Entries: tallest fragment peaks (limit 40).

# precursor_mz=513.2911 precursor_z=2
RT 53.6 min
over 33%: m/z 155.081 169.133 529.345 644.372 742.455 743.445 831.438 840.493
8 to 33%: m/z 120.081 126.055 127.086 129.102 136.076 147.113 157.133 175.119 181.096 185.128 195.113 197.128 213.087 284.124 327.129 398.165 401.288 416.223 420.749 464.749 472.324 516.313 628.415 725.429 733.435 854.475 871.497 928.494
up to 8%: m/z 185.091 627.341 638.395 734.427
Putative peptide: (+26.02)-AGENVGALLR
Estimated confidence: fairly confident, 85%
Mods: an acetaldehyde adduct on the N-terminus | Explained intensity: 40% | Backbone bonds with an ion: 7 of 9
Fragment ions: y5 (529.345); b2 (155.081); y7 (742.455); b4 (398.165); y6 (628.415); y1 (175.119); a2 (127.086); b3 (284.124); y8 (871.497); y4 (472.324); y7-NH3 (725.429); y3 (401.288); y8-NH3 (854.475)

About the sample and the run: The analysed material came from Vibrio cholerae O1 biovar El Tor str. N16961. The sample: material: cell lysate immunoprecipitate; genotype: wild type with SPA-tagged vcdP over-expression plasmid; treatment: anti-FLAG pull-down; medium: LB; time: mid-log phase. Digestion protease: trypsin. Which instrument and fragmentation? Q Exactive Plus and HCD.